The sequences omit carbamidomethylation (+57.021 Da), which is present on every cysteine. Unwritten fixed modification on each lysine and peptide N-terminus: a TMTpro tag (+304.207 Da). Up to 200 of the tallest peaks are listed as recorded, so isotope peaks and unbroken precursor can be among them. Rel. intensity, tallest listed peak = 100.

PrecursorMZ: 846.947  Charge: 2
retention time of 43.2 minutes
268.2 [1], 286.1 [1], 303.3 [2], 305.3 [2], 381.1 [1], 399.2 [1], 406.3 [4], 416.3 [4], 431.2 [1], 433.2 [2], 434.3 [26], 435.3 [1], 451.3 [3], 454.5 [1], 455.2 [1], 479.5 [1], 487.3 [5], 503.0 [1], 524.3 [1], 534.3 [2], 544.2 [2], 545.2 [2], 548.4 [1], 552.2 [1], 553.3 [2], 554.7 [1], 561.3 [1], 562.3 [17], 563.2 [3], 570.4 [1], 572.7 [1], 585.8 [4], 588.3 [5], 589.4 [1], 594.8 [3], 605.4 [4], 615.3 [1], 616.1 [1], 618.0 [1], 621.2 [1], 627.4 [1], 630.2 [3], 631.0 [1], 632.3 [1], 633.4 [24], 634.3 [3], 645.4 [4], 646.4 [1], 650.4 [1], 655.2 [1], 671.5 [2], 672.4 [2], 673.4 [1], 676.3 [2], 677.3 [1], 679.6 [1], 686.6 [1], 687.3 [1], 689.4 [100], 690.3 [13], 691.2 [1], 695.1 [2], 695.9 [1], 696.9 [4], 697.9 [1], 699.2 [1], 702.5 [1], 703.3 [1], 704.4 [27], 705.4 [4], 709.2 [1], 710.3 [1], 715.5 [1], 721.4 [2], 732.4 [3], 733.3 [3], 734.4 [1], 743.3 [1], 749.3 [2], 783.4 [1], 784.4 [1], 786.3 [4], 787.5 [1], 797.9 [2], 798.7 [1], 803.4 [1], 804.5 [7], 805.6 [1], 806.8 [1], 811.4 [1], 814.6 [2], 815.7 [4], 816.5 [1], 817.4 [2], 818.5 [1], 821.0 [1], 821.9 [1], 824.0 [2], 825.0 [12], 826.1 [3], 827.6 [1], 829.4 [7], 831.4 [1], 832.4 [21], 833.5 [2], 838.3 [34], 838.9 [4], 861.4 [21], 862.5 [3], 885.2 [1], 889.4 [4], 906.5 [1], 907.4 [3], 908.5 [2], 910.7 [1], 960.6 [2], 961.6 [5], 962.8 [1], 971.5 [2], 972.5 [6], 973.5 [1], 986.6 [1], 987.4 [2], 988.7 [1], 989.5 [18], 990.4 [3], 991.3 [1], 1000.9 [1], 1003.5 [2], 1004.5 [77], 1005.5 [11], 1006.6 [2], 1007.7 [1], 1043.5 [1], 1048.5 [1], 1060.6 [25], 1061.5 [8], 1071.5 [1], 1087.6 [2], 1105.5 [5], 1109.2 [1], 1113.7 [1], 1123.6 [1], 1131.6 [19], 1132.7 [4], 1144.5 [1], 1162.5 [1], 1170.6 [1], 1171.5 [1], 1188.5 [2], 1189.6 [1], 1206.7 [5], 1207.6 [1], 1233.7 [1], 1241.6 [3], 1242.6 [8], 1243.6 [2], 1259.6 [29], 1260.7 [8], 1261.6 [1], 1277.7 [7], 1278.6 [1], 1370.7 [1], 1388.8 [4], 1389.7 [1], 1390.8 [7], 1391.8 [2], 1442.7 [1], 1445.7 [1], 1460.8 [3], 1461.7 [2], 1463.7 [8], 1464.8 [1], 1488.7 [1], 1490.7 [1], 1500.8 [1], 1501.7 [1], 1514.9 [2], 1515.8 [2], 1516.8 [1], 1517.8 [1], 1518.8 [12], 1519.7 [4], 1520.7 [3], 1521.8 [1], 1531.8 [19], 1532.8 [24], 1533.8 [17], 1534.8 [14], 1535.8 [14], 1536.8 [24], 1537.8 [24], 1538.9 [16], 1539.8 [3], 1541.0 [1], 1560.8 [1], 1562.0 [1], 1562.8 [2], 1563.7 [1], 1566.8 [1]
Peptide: EQAAQGDTTALQR
Assignment confidence: very strong
Theoretical neutral mass: 1691.8763 Da | Matched intensity: 60% | Bond coverage: 12 of 12 | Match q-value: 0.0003 | Protein's organism: Rattus norvegicus | Neutral mass: 1691.879 Da | Order taken from the database: none
Peak annotations: 689.4 [y6], 1004.5 [b7], 838.3 [parent-18^2], 1259.6 [y12], 704.4 [b4], 434.3 [b1], 1060.6 [y10], 633.4 [b3], 861.4 [y8], 832.4 [b5], 1131.6 [y11], 989.5 [y9], 562.3 [b2], 690.3 [y6 isotope], 1518.8 [b12], 1005.5 [b7 isotope], 1242.6 [y12-17], 1061.5 [y10 isotope], 1390.8 [b11], 1277.7 [b10], 972.5 [y9-17], 588.3 [y5], 1206.7 [b9], 1105.5 [b8], 487.3 [y4], 1132.7 [y11 isotope], 605.4 [a3], 889.4 [b6], 1519.7 [b12 isotope], 406.3 [a1], 416.3 [y3], 705.4 [b4 isotope], 1241.6 [y12-18], 862.5 [y8 isotope], 563.2 [b2 isotope], 990.4 [y9 isotope], 634.3 [b3 isotope], 534.3 [a2], 671.5 [y6-18], 1188.5 [b9-18], 833.5 [b5 isotope], 1391.8 [b11 isotope], 1243.6 [y12-17 isotope], 1278.6 [b10 isotope], 589.4 [y5 isotope], 1207.6 [b9 isotope], 435.3 [b1 isotope], 973.5 [y9-17 isotope]

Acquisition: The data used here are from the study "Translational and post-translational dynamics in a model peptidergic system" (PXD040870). The sample material stems from Rattus norvegicus. The sample: strain: Sprague Dawley; material: supraoptic nucleus (neuronal cell bodies); group: treatments mixed within TMT plex: control and 48 h water deprivation; fraction: 13. Proteolysis was carried out with trypsin. Fragmentation: CID; instrument: Orbitrap Fusion Lumos. The fragment scans are low resolution (about ±0.5 m/z).